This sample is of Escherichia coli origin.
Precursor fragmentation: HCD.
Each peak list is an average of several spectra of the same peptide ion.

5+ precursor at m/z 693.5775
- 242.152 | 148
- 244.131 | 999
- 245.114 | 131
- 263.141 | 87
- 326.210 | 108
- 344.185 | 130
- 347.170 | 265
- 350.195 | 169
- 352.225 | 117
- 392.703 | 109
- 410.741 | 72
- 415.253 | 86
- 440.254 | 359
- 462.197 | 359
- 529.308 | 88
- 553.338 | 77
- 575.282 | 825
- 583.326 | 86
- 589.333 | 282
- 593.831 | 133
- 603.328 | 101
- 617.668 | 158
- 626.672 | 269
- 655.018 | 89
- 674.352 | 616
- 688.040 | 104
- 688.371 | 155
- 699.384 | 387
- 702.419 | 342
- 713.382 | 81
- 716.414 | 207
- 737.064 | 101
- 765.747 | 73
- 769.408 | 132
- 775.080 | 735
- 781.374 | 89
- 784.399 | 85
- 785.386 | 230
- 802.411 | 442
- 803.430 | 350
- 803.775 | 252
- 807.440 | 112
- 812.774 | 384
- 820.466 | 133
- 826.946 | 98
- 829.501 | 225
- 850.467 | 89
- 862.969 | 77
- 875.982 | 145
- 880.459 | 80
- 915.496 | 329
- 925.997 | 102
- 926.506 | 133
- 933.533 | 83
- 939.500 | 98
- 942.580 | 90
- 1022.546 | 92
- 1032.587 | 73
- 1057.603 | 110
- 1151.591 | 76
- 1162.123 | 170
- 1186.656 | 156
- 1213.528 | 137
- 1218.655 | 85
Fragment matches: 347.170 y3; 462.197 y4; 575.282 y5; 674.352 y6; 802.411 y7; 915.496 y8; 925.997 y16++; 617.668 y16+++; 603.328 b5; 716.414 b6; 829.501 b7; 415.253 b7++; 942.580 b8; 1057.603 b9; 529.308 b9++; 1186.656 b10; 593.831 b10++; 875.982 b15++; 655.018 b17+++; 688.040 b18+++; 737.064 b19+++; 1162.123 b20++; 775.080 b20+++; 1218.655 b21++; 812.774 b21+++; 850.467 b22+++; 784.399 y7-H2O; 785.386 y7-NH3; 392.703 y7-H2O++; 699.384 b6-NH3; 350.195 b6-NH3++; 1022.546 b18-H2O++; 242.152 LQ internal; 688.371 b18+++ isotope; 926.506 y16++ isotope
Candidate: RPYSVILLDEVEKAHPDVFNILLQVLDDGR
Conf.: confident
Calculated mass: 3462.8511 Da | Intensity explained: 61% | Bonds covered: 19 of 29 | Protein's organism: Escherichia coli